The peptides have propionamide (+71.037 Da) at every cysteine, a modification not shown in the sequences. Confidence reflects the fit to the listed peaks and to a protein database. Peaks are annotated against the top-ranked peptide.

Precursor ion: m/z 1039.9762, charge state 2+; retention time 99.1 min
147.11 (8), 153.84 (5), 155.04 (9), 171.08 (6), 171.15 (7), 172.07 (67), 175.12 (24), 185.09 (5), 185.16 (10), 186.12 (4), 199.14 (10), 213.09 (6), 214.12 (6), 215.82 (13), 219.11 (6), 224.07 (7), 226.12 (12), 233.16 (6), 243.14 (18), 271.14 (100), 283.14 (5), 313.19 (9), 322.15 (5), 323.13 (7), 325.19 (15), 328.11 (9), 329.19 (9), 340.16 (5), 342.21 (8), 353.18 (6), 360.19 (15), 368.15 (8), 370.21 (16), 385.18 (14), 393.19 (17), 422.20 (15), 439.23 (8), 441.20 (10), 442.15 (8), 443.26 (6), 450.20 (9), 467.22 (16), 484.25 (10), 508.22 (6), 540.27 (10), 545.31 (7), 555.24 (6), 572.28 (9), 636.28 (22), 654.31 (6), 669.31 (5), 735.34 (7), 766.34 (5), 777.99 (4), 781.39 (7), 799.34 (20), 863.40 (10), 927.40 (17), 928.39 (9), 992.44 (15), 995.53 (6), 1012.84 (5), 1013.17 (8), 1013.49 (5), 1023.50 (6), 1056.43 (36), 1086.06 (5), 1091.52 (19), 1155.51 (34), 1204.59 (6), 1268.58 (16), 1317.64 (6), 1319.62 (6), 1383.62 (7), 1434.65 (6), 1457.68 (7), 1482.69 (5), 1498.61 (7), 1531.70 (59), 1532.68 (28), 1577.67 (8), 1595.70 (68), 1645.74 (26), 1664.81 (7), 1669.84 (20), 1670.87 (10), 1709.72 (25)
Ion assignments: 271.14 = b(3), 1595.70 = y(14), 172.07 = b(2), 1531.70 = y(14)-CH4SO, 1056.43 = y(9), 1155.51 = y(10), 1645.74 = y(15)-CH4SO, 1709.72 = y(15), 175.12 = y(1), 636.28 = y(6), 799.34 = y(7), 1091.52 = y(10)-CH4SO, 243.14 = a(3), 393.19 = y(3), 927.40 = y(8), 370.21 = b(4), 467.22 = b(5)-NH3, 1268.58 = y(11), 992.44 = y(9)-CH4SO, 199.14 = int. VV, 441.20 = int. PDDI, 484.25 = b(5), 540.27 = int. PDDIV, 155.04 = b(2)-NH3, 313.19 = int. NVV, 328.11 = int. PDD, 329.19 = y(3)-CH4SO, 572.28 = y(6)-CH4SO, 442.15 = int. NPDD, 1577.67 = y(14)-H2O, 342.21 = a(4), 171.15 = int. VV-CO, 735.34 = y(7)-CH4SO, 1383.62 = y(12), 508.22 = y(4), 1023.50 = b(10), 214.12 = int. NV, 1434.65 = y(13)-CH4SO, 1204.59 = y(11)-CH4SO, 1319.62 = y(12)-CH4SO, 213.09 = int. PD, 353.18 = b(4)-NH3, 669.31 = int. PDDIVE, 1482.69 = b(14)-H2O, 185.09 = int. PD-CO, 322.15 = y(2), 186.12 = int. NV-CO
Peptide: GNVVNPDDIVEQYGADAM(+15.99)R (confident)
Theoretical neutral mass: 2077.9375 Da; Cleavages seen: 15 of 18; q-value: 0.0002; Protein: leucine--tRNA ligase (PANT1444_LOCUS3887, A0A7S0HCV3)

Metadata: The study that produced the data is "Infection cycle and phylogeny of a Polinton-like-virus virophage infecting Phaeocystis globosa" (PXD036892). Experimental condition: method: Q Exactive HF. Proteolysis was carried out with trypsin. For these spectra the fragmentation method was HCD.